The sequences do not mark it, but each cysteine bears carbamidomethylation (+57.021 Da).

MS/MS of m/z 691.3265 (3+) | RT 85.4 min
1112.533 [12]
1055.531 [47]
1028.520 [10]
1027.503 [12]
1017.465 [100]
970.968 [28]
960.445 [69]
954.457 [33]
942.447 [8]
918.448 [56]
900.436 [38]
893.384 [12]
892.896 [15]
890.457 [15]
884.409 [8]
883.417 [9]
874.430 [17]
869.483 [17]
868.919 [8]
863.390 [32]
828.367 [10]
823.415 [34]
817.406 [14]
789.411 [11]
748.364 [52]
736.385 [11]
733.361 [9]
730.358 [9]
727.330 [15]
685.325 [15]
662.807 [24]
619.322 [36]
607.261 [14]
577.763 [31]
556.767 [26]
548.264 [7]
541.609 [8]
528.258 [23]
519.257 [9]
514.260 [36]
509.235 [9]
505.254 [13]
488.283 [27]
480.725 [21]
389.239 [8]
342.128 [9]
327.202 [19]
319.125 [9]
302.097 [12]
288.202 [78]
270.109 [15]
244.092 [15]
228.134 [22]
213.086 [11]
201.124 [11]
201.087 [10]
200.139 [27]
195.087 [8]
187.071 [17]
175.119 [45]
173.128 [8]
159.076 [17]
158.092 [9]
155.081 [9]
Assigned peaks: {"155.081": "internal GP", "158.092": "y1-NH3", "175.119": "y1", "195.087": "internal HG", "201.087": "internal AE", "213.086": "internal PD", "270.109": "internal GPD", "288.202": "y2", "342.128": "internal PDE", "480.725": "y8 2+", "488.283": "y4", "509.235": "y9 2+", "519.257": "b9-H2O 2+", "528.258": "b9 2+", "556.767": "b10 2+", "577.763": "y10 2+", "607.261": "b5", "619.322": "y5", "662.807": "b12 2+", "685.325": "prec-H2O 3+", "727.330": "b13 2+", "730.358": "y6-H2O", "733.361": "y13 2+", "748.364": "y6", "789.411": "a7", "817.406": "b7", "828.367": "b15 2+", "863.390": "y7", "868.919": "y15 2+", "890.457": "a8", "892.896": "b16 2+", "900.436": "b8-H2O", "918.448": "b8", "942.447": "y16 2+", "960.445": "y8", "970.968": "y17 2+", "1017.465": "y9", "1112.533": "b10"}
Match: MGFDRPLTHGPDEMAELR
Confidence: 99%
Chemical formula: C88H138N26O28S2 | Calculated monoisotopic mass: 2070.9615 Da | Error: -1.9 ppm | Cleavages seen: 15 of 17 | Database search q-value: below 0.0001 | Taxon: Ruegeria pomeroyi | Precursor neutral mass: 2070.958 Da | Residues whose order the peaks leave open: D4-R5, P6-L7
Another precursor seems to contribute: DADQMSFAEIEK [z=2] - b2 187.071, b3 302.097, y3 389.239, y6 736.385, y7 823.415, y8 954.457

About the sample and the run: Species listed for the study: Alteromonas macleodii and Ruegeria pomeroyi DSS-3. Sample conditions: strain: DSS-3; material: cells; medium: acetate. The proteins had been digested by trypsin. Instrument = Orbitrap Fusion.